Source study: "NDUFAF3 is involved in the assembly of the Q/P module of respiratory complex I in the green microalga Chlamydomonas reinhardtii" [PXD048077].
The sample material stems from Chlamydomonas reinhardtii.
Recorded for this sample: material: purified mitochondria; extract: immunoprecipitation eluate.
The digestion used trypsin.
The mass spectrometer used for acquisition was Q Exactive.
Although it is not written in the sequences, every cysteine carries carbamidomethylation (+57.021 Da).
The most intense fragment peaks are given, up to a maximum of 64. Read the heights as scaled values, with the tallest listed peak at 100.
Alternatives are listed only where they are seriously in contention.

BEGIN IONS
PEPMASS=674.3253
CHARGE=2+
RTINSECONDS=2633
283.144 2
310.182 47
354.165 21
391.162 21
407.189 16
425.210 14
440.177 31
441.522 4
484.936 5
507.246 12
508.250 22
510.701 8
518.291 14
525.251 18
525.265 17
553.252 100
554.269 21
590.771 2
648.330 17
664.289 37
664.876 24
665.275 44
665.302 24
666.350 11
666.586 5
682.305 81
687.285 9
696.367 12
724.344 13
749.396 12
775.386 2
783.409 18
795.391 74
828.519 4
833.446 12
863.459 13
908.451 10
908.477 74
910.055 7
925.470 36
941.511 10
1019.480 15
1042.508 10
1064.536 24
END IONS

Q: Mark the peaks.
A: 283.144 -> a3; 310.182 -> y2; 407.189 -> y3-H2O; 425.210 -> y3; 440.177 -> b4; 525.265 -> a5; 553.252 -> b5; 648.330 -> b6-H2O; 664.289 -> y5-H2O; 665.275 -> y5-NH3; 666.350 -> b6; 682.305 -> y5; 795.391 -> y6; 908.477 -> y7

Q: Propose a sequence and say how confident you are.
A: [Gln->pyro-Glu]-QAQELLQEDYK (confidence 0.99)

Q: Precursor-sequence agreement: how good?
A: The deviation from the calculated m/z of 674.3250 is +0.5 ppm.

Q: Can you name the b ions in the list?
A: b4, b5 and b6.

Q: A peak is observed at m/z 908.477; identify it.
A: The signal at m/z 908.477 corresponds to y7, namely the last 7 residues (LLQEDYK), charge 1+.

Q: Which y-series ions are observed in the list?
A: y2, y3, y5, y6 and y7.